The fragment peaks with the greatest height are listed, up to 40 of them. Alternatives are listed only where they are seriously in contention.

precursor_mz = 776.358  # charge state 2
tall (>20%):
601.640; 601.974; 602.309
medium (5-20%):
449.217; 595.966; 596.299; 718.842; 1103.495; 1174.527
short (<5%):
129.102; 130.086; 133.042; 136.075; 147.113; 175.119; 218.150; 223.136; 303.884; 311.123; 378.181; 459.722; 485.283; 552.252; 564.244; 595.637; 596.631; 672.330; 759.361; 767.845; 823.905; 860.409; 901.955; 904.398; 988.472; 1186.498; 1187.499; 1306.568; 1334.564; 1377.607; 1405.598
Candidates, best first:
1. DLRGTESTQDAC[Carbamidomethyl]AK - near certain
Elemental formula: C60H102N20O26S | Bonds covered: 9 of 13 | From protein: Ankyrin repeat and SAM domain-containing protein 1A (ANKS1A, Q92625) | Species: Homo sapiens | Precursor neutral mass: 1550.701 Da
Fragment matches:
y13²⁺: 718.842
b10: 1103.495
y4: 449.217
b11: 1174.527
y2: 218.150
y1: 147.113
y1-H2O: 129.102
y3: 378.181
b9: 988.472
prec-NH3²⁺: 767.845
b10²⁺: 552.252
b12: 1334.564
b13: 1405.598
immonium C(cam): 133.042
b6: 672.330
b7: 759.361
a13: 1377.607
y1-NH3: 130.086
y5: 564.244
b8: 860.409
y12-NH3: 1306.568

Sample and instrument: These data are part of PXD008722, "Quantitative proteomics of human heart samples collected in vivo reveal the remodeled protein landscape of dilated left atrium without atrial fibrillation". Derived from Homo sapiens. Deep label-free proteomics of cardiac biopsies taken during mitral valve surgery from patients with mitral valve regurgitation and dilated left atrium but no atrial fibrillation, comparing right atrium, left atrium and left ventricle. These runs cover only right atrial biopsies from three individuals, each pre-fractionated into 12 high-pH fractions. Conditions of this sample: material: right atrium biopsy; clinical group: mitral valve regurgitation; fraction: 6. Proteins were subjected to digestion with trypsin. Mass spectrometer Q Exactive, fragmentation HCD.